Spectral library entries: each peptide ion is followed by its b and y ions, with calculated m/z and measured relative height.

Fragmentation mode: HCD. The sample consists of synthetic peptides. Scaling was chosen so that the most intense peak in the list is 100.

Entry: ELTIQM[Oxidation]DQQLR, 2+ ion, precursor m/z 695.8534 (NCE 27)
175.1190 (19) <y1>
243.1339 (22) <b2>
288.2030 (16) <y2>
344.1816 (33) <b3>
416.2616 (15) <y3>
457.2657 (4) <b4>
467.7242 (39) <y7^2>
524.2662 (20) <y8^2>
544.3202 (16) <y4>
574.7900 (31) <y9^2>
585.3243 (3) <b5>
631.3321 (4) <y10^2>
659.3471 (28) <y5>
732.3597 (2) <b6>
806.3825 (53) <y6>
934.4411 (100) <y7>
1047.5251 (22) <y8>
1148.5729 (20) <y9>

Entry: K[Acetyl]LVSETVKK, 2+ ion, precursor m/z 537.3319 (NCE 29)
147.1128 (32) <y1>
275.2078 (13) <y2>
284.1969 (42) <b2>
383.2653 (18) <b3>
475.3239 (7) <y4>
604.3665 (10) <y5>
691.3985 (46) <y6>
790.4669 (100) <y7>
903.5510 (19) <y8>

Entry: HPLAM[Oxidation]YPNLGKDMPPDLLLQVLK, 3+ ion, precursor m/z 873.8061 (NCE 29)
147.1128 (23) <y1>
235.1190 (84) <b2>
260.1969 (21) <y2>
348.2030 (5) <b3>
359.2653 (11) <y3>
487.3239 (11) <y4>
519.8315 (5) <y9^2>
566.2755 (6) <b5>
568.3579 (87) <y10^2>
600.4079 (9) <y5>
677.3347 (39) <b12^2>
713.4920 (7) <y6>
729.3389 (12) <b6>
742.8549 (28) <b13^2>
791.3812 (6) <b14^2>
826.5760 (14) <y7>
897.4211 (9) <b16^2>
940.4346 (13) <b8>
946.0397 (12) <y17^2>
1010.5052 (6) <b18^2>
1027.5714 (7) <y18^2>
1038.6558 (28) <y9>
1053.5186 (18) <b9>
1110.5400 (18) <b10>
1135.7085 (100) <y10>
1180.6107 (6) <b21^2>
1241.6760 (19) <y22^2>
1266.7490 (12) <y11>
1381.7760 (21) <y12>
1484.7025 (10) <b13>
1566.8923 (5) <y14>

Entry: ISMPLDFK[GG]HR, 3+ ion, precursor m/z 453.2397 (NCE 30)
175.1190 (6) <y1>
201.1234 (8) <b2>
312.1779 (7) <y2>
351.1957 (2) <y4^2>
408.7092 (5) <y5^2>
465.2512 (8) <y6^2>
513.7776 (100) <y7^2>
554.3157 (6) <y3>
579.2979 (12) <y8^2>
622.8138 (6) <y9^2>
701.3842 (11) <y4>
816.4111 (26) <y5>
929.4952 (12) <y6>
1026.5480 (19) <y7>

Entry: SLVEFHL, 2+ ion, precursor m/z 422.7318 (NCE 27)
132.1019 (4) <y1>
201.1234 (42) <b2>
269.1608 (28) <y2>
300.1918 (3) <b3>
322.6738 (5) <y5^2>
379.2158 (2) <y6^2>
416.2292 (21) <y3>
545.2719 (26) <y4>
644.3402 (100) <y5>
757.4243 (2) <y6>

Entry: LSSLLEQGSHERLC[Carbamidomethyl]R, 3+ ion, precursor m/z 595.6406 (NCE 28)
175.1190 (3) <y1>
201.1234 (22) <b2>
288.1554 (9) <b3>
401.2395 (9) <b4>
479.2378 (4) <y7^2>
507.7485 (12) <y8^2>
571.7778 (26) <y9^2>
604.3348 (1) <y4>
636.2991 (83) <y10^2>
692.8411 (86) <y11^2>
749.3832 (29) <y12^2>
792.8992 (100) <y13^2>
836.4152 (79) <y14^2>

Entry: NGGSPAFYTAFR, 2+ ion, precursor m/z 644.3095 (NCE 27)
172.0717 (15) <b2>
175.1190 (3) <y1>
229.0931 (17) <b3>
316.1252 (22) <b4>
322.1874 (3) <y2>
393.2245 (3) <y3>
486.7505 (39) <y8^2>
494.2722 (10) <y4>
530.2665 (5) <y9^2>
657.3355 (18) <y5>
804.4039 (22) <y6>
875.4410 (12) <y7>
972.4938 (100) <y8>
1059.5258 (10) <y9>
1116.5472 (7) <y10>
1173.5687 (2) <y11>